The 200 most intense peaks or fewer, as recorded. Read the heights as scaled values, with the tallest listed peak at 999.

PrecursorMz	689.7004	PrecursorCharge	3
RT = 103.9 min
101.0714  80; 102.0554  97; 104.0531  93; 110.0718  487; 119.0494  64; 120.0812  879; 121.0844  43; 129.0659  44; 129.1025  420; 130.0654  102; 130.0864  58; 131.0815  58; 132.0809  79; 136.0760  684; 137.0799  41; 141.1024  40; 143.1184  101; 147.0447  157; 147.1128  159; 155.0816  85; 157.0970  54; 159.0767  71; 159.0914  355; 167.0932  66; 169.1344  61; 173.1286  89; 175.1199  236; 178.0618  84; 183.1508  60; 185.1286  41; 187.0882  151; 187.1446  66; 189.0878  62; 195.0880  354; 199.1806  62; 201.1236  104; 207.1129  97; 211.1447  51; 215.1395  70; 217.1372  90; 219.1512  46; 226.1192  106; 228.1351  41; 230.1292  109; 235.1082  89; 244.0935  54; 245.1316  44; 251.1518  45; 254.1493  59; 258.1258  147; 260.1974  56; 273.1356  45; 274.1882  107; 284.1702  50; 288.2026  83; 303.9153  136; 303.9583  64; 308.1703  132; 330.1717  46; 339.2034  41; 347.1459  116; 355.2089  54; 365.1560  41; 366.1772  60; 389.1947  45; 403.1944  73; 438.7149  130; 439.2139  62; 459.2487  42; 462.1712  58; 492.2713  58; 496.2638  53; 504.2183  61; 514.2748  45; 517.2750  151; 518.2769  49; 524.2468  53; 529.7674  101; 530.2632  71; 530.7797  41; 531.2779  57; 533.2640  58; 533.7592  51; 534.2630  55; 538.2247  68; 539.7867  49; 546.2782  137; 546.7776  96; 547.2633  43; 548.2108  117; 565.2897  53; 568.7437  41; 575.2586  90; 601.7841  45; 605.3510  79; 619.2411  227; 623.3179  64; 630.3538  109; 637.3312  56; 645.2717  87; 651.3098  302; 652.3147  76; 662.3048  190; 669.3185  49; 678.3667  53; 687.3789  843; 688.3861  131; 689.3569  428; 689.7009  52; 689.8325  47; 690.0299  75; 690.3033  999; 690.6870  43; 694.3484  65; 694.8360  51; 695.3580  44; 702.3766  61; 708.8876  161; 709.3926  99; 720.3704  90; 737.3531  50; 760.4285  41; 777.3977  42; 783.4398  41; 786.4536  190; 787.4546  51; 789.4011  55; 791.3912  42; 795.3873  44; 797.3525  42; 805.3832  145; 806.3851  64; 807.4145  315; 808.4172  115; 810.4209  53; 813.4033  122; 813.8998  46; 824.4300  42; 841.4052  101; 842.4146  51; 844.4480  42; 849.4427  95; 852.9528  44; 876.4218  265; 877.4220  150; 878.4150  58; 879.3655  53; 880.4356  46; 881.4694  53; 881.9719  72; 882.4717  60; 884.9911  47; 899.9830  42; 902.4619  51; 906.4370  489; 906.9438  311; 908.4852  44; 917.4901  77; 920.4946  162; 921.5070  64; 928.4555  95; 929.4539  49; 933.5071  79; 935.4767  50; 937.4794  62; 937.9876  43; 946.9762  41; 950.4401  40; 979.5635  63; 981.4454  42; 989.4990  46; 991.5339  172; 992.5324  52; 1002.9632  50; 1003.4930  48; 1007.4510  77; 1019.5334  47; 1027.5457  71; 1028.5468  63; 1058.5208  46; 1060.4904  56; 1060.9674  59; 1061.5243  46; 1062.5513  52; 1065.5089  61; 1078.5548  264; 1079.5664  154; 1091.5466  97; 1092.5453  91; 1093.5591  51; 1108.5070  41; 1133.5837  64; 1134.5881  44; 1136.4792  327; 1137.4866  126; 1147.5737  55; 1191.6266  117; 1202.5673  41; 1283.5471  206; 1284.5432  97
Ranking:
* GHLDDLPGALSALSDLHAHK | high
Modified residues: none | Theoretical neutral mass: 2066.0545 Da | Error: +12.0 ppm | Share of listed intensity explained: 27% | Backbone bonds with an ion: 16 of 19 | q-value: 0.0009 | Termini: one end was not made by the enzyme | Residues the ladder does not order: G1-H2, P7-G8
Marked peaks: [(147.1128, "y1"), (284.1702, "y2"), (355.2089, "y3"), (492.2713, "y4"), (605.3510, "y5"), (720.3704, "y6"), (807.4145, "y7"), (920.4946, "y8"), (991.5339, "y9"), (496.2638, "y9²⁺"), (1078.5548, "y10"), (539.7867, "y10²⁺"), (708.8876, "y14²⁺"), (195.0880, "b2"), (308.1703, "b3"), (538.2247, "b5"), (651.3098, "b6"), (805.3832, "b8"), (403.1944, "b8²⁺"), (876.4218, "b9"), (438.7149, "b9²⁺"), (989.4990, "b10"), (1147.5737, "b12"), (129.1025, "y1-H2O"), (130.0864, "y1-NH3"), (702.3766, "y6-H2O"), (789.4011, "y7-H2O"), (1061.5243, "y10-NH3"), (530.7797, "y10-H2O²⁺"), (531.2779, "y10-NH3²⁺"), (1058.5208, "b11-H2O"), (529.7674, "b11-H2O²⁺"), (565.2897, "b12-H2O²⁺"), (167.0932, "a2"), (623.3179, "a6"), (226.1192, "internal PGA"), (339.2034, "internal LPGA"), (366.1772, "internal HLD"), (459.2487, "internal LHAH"), (110.0718, "imm H"), (439.2139, "b9²⁺ iso1"), (652.3147, "b6 iso1"), (709.3926, "y14²⁺ iso1"), (806.3851, "b8 iso1"), (808.4172, "y7 iso1"), (877.4220, "b9 iso1"), (992.5324, "y9 iso1"), (1079.5664, "y10 iso1")]

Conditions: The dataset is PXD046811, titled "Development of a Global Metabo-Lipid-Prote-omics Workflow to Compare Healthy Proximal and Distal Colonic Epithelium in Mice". The sample was sourced from Mus musculus. Experimental condition: genotype: wild type; health: healthy. Protein digestion was performed with trypsin. Instrument used: Q Exactive HF-X. Fragmentation used: HCD.